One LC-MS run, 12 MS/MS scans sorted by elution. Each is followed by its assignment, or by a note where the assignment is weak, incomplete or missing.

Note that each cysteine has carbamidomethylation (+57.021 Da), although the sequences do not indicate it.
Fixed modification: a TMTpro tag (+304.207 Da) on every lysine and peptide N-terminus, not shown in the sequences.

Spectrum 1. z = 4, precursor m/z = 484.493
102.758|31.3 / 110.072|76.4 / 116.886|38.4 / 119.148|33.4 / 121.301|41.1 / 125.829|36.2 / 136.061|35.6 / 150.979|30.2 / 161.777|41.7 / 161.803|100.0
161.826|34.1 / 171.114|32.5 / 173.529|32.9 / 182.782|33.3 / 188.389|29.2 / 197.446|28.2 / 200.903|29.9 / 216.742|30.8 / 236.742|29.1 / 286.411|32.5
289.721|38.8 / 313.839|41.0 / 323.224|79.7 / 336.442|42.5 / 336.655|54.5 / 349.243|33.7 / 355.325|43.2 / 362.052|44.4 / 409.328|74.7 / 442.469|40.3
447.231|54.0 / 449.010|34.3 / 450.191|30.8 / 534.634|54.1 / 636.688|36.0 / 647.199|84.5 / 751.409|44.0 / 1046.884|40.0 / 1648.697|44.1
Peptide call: no reliable match

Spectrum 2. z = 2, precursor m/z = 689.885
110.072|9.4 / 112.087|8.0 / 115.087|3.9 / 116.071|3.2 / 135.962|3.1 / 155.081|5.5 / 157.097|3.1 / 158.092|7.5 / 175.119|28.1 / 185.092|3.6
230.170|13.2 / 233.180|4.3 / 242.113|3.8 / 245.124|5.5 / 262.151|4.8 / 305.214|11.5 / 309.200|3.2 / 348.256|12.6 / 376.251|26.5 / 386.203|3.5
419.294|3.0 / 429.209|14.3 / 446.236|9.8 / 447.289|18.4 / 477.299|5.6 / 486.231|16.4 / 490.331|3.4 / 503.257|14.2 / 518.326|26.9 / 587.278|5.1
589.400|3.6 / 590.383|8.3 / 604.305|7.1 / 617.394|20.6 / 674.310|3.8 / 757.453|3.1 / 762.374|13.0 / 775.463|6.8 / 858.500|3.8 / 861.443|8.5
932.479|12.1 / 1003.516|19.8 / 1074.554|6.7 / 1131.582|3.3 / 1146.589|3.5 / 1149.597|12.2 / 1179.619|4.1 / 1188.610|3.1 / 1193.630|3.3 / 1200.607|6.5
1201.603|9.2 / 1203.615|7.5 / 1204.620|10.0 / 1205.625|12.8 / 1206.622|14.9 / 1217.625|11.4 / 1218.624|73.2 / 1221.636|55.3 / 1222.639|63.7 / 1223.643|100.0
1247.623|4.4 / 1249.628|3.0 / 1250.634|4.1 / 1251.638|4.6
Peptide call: none found

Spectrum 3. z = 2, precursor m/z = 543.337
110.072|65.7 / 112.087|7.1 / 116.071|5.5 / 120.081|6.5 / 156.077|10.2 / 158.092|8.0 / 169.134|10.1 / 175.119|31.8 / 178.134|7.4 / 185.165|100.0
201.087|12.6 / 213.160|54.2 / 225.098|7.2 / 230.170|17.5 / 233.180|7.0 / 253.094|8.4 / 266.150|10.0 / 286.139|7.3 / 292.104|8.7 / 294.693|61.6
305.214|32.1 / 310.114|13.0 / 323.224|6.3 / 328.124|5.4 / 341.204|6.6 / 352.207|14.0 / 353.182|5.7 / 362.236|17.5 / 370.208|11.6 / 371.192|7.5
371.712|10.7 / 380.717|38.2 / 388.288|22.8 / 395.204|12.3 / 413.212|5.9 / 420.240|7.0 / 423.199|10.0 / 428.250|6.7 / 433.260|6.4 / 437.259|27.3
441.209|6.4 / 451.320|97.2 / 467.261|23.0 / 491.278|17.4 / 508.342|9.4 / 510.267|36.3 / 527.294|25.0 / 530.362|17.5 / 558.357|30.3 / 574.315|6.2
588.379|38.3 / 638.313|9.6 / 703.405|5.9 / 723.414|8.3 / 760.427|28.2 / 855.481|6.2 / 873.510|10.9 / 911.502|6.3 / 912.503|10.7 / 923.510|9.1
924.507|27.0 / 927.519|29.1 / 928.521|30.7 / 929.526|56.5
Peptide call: no peptide assigned

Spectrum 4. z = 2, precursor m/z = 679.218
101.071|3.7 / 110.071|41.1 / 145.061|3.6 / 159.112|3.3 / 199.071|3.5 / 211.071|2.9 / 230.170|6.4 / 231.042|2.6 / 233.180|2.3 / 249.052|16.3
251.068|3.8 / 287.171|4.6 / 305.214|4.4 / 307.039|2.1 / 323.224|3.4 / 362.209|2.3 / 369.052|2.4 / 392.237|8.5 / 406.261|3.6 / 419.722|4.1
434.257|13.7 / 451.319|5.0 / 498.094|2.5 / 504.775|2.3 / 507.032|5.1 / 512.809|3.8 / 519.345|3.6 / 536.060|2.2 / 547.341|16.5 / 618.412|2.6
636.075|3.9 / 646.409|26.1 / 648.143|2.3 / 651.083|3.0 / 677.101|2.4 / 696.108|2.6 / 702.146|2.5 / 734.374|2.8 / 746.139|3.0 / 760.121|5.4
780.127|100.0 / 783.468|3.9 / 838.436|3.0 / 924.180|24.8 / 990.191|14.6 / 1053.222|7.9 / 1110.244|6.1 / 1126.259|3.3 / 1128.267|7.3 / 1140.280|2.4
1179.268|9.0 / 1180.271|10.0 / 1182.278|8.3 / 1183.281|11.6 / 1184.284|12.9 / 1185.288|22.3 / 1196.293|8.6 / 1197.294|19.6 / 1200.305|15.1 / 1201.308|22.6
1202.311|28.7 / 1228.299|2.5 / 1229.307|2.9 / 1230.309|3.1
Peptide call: none found

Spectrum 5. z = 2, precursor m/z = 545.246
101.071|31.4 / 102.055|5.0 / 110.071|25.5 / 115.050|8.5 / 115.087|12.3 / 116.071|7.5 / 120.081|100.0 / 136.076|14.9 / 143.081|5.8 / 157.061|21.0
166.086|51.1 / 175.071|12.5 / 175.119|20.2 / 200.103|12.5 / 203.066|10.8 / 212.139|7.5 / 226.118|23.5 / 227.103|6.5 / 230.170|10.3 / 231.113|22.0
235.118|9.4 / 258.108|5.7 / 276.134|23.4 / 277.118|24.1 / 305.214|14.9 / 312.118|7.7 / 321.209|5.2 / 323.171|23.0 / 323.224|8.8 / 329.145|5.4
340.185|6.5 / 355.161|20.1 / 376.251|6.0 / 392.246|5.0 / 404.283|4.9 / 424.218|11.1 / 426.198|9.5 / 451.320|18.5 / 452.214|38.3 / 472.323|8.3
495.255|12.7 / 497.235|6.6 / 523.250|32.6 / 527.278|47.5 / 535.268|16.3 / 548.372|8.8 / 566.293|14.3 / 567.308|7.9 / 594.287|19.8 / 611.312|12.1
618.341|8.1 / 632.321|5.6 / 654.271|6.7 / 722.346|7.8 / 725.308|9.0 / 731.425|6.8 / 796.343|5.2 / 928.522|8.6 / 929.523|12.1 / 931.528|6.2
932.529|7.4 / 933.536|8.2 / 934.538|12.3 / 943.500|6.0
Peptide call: unidentified

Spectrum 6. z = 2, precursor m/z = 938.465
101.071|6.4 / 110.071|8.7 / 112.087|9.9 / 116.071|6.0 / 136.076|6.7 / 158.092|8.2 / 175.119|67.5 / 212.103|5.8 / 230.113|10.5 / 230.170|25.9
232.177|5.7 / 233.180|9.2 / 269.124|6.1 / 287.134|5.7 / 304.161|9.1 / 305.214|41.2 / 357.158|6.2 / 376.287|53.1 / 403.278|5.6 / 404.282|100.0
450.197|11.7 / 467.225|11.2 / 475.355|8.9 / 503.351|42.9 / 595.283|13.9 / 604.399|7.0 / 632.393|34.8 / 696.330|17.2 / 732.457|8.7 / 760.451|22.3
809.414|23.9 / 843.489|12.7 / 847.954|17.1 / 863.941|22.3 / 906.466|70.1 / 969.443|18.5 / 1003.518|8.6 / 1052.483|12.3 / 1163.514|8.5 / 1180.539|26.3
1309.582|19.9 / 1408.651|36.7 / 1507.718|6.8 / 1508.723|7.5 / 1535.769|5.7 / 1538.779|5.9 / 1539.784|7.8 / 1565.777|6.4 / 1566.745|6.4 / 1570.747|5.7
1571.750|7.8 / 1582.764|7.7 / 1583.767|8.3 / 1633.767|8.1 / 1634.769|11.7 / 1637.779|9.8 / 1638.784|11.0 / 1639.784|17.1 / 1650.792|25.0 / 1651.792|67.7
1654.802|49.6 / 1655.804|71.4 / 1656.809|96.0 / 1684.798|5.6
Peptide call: VVEQM(ox)CITQYER [high, 99%]
Marked peaks: y1 at 175.119, y2 at 304.161, y3 at 467.225, y4 at 595.283, y5 at 696.330, y6 at 809.414, y7 at 969.443, b1 at 404.282, b2 at 503.351, b3 at 632.393, b4 at 760.451, y1-NH3 at 158.092, y2-NH3 at 287.134, y3-NH3 at 450.197, y8-CH4SO at 1052.483, y9-CH4SO at 1180.539, y10-CH4SO at 1309.582, y11-CH4SO at 1408.651, b5-CH4SO at 843.489, b6-CH4SO at 1003.518, b11-NH3 at 1684.798, a1 at 376.287, a2 at 475.355, a3 at 604.399, a4 at 732.457, precursor-CH4SO^2+ at 906.466, immonium Q at 101.071, immonium R-NH3 at 112.087, immonium Y at 136.076, intact tag at 305.214

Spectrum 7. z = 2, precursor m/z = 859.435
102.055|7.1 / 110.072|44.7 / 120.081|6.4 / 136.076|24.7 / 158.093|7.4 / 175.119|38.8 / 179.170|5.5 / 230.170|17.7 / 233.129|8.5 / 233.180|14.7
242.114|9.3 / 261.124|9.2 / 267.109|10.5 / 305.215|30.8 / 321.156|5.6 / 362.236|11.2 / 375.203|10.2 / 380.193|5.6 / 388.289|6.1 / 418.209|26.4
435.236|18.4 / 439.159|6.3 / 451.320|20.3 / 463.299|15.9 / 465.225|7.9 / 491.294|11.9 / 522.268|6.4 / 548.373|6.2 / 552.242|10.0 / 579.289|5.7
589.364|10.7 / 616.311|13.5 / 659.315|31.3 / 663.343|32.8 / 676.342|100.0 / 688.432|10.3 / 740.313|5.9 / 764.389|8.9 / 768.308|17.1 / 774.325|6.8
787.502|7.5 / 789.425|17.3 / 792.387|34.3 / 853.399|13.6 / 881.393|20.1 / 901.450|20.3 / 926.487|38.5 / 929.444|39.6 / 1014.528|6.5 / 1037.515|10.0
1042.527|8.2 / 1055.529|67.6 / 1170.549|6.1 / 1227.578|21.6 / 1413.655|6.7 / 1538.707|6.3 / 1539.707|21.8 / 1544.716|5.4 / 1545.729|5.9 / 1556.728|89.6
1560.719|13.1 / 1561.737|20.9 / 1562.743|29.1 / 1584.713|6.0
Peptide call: WGDEHIPGSPYR [high, 99%]
Marked peaks: y1 at 175.119, y3 at 435.236, y4 at 522.268, y5 at 579.289, y6 at 676.342, y7 at 789.425, y8 at 926.487, y9 at 1055.529, y10 at 1170.549, y11 at 1227.578, b1 at 491.294, b3 at 663.343, b4 at 792.387, b5 at 929.444, b6 at 1042.527, y1-NH3 at 158.093, y2-NH3 at 321.156, y3-NH3 at 418.209, y6-NH3 at 659.315, y9-H2O at 1037.515, a1 at 463.299, a4 at 764.389, a5 at 901.450, a6 at 1014.528, PY-CO internal at 233.129, PGS internal at 242.114, PY internal at 261.124, EH internal at 267.109, EHI internal at 380.193, GDEH internal at 439.159, immonium E at 102.055, immonium H at 110.072, immonium Y at 136.076, intact tag at 305.215

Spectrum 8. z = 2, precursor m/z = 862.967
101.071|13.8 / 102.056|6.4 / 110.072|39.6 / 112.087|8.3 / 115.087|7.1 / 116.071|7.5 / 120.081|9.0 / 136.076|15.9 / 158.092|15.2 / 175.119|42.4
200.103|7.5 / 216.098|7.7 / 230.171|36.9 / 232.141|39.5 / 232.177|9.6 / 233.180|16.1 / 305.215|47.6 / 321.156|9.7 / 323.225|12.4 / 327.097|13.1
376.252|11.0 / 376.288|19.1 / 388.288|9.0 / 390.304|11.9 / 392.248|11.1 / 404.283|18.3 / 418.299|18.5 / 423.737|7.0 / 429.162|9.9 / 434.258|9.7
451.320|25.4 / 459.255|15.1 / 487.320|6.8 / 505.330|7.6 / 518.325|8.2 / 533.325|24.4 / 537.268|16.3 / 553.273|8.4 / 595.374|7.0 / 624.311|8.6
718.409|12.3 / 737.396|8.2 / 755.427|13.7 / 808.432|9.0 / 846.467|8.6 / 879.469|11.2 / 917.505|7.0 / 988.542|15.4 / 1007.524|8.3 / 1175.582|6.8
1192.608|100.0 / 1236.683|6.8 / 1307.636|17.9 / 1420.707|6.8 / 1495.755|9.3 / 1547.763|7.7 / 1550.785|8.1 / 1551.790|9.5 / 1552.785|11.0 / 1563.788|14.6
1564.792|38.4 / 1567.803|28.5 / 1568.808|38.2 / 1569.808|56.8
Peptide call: not identified

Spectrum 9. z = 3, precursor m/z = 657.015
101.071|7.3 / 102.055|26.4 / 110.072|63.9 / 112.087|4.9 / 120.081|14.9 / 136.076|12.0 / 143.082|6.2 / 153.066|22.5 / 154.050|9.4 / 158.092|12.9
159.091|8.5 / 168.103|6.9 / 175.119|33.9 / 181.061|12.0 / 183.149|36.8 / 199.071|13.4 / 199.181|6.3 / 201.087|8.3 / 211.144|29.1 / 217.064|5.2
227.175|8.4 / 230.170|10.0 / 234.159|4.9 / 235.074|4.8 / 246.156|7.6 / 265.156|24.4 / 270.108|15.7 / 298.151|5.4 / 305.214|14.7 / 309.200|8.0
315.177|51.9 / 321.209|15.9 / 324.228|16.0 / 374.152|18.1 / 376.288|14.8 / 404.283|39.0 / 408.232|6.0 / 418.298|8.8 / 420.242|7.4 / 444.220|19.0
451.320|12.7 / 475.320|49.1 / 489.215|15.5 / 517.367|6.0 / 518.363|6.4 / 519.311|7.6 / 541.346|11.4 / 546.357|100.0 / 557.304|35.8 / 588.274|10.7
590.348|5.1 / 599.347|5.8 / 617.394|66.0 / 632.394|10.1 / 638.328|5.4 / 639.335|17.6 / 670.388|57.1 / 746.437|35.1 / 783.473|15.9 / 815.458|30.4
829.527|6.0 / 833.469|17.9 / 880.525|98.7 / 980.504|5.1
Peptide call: VAAAESMPFLLECAR [medium, 80%]
Marked peaks: y1 at 175.119, y2 at 246.156, b1 at 404.283, b2 at 475.320, b3 at 546.357, b4 at 617.394, b5 at 746.437, b6 at 833.469, y1-NH3 at 158.092, b6-H2O at 815.458, a1 at 376.288, a3 at 518.363, immonium E at 102.055, immonium R-NH3 at 112.087, immonium F at 120.081, intact tag at 305.214

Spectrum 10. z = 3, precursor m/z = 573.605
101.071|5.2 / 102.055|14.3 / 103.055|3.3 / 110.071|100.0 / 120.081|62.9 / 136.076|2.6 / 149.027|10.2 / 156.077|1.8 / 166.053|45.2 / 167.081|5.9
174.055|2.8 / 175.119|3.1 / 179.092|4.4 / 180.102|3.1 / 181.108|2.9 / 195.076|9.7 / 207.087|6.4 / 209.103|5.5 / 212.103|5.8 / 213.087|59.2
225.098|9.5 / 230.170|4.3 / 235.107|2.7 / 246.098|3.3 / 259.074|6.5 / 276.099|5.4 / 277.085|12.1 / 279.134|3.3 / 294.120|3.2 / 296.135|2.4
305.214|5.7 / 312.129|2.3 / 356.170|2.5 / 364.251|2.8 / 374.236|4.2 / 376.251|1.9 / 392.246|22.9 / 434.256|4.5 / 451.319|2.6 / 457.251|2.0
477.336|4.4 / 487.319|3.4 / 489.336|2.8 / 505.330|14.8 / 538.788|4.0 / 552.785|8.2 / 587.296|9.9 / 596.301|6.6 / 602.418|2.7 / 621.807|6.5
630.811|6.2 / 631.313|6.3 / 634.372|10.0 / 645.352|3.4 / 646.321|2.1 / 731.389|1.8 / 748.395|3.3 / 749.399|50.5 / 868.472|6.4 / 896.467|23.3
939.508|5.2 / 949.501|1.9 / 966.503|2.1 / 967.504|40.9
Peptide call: none found

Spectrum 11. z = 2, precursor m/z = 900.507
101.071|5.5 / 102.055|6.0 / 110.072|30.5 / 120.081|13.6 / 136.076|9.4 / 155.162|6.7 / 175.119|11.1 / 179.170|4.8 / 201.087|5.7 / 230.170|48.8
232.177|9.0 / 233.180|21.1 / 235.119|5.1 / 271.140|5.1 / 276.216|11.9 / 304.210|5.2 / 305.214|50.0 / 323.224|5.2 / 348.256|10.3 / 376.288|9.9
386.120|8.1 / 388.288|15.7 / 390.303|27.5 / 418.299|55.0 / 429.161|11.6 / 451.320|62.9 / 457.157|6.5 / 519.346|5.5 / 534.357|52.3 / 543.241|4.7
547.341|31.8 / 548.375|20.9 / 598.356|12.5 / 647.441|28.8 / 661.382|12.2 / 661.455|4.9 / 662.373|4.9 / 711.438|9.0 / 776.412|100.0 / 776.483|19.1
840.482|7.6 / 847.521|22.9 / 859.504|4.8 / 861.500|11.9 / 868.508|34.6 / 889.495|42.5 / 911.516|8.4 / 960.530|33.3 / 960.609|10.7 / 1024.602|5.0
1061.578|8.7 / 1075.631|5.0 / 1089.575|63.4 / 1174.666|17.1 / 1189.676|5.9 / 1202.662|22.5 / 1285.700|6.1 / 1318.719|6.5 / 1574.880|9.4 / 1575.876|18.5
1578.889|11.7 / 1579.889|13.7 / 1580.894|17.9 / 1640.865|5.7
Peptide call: LENDIAEIM(ox)K [high, 99%]
Marked peaks: y1 at 451.320, y2 at 598.356, y3 at 711.438, y4 at 840.482, y5 at 911.516, y6 at 1024.602, b1 at 418.299, b2 at 547.341, b3 at 661.382, b4 at 776.412, b5 at 889.495, b6 at 960.530, b7 at 1089.575, b8 at 1202.662, y2-CH4SO at 534.357, y3-CH4SO at 647.441, y4-CH4SO at 776.483, y5-CH4SO at 847.521, y6-CH4SO at 960.609, y7-CH4SO at 1075.631, y8-CH4SO at 1189.676, y9-CH4SO at 1318.719, b9-CH4SO at 1285.700, a1 at 390.303, a2 at 519.346, a5 at 861.500, a7 at 1061.578, a8 at 1174.666, precursor-CH4SO^2+ at 868.508, AE internal at 201.087, immonium E at 102.055, intact tag at 305.214

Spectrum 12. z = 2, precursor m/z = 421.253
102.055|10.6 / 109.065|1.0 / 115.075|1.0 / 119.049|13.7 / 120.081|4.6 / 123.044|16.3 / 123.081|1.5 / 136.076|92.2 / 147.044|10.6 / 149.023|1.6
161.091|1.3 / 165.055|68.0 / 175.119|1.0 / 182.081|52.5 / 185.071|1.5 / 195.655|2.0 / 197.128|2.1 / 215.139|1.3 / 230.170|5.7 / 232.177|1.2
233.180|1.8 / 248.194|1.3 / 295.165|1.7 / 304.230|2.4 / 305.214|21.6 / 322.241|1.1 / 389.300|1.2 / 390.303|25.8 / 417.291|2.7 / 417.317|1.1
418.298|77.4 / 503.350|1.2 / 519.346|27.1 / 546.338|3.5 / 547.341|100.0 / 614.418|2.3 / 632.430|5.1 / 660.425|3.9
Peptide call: none found

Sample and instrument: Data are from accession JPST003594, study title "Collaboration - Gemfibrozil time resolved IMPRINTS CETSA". Sampled organism(s): Homo sapiens. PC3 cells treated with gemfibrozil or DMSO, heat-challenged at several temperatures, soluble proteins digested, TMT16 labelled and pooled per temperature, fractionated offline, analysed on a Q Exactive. The sample: strain: PC3; fraction: 7. Digested with trypsin. Instrument used: Q Exactive. Fragmentation used: HCD.